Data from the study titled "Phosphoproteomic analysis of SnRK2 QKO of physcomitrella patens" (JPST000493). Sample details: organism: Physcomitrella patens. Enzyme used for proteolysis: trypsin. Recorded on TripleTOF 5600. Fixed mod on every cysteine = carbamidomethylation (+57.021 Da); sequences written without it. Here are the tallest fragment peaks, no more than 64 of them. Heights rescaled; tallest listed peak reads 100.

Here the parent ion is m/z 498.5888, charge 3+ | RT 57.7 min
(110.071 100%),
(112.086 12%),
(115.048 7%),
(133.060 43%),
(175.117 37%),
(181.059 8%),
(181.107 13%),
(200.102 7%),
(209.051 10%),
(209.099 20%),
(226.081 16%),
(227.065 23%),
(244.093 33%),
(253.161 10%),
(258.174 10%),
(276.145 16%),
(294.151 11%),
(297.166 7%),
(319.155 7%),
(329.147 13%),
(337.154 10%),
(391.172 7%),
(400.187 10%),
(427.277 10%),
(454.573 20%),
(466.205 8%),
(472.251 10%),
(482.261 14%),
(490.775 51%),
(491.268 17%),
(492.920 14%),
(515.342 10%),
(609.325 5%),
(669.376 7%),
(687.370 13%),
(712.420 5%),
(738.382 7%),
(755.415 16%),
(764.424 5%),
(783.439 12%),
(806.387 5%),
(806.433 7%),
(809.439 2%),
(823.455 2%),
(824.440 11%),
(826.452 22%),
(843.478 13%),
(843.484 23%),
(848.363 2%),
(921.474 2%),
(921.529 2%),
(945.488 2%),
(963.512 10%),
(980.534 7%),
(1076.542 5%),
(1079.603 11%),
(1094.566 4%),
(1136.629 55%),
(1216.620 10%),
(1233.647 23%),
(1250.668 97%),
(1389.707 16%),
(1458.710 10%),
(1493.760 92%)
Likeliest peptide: DQNGVHAQEALRR (prob. 99%)
Monoisotopic mass: 1492.7495 Da
Share of listed intensity explained: 65%
Backbone bonds with an ion: 7 of 12
Peak labels: 110.071 Imm-H, 112.086 Imm-R-NH3, 175.117 y1, 200.102 int. AQ, 226.081 b2-H2O, 227.065 b2-NH3, 244.093 b2, 258.174 y4(2+), 329.147 int. AQE, 427.277 y3-NH3, 466.205 int. HAQE, 482.261 y8-NH3(2+), 490.775 y8(2+), 492.920 precursor-NH3(3+), 515.342 y4, 755.415 y6-NH3, 826.452 y7-NH3, 843.478 y7, 963.512 y8-NH3, 980.534 y8, 1079.603 y9, 1136.629 y10, 1233.647 y11-NH3, 1250.668 y11, 1493.760 precursor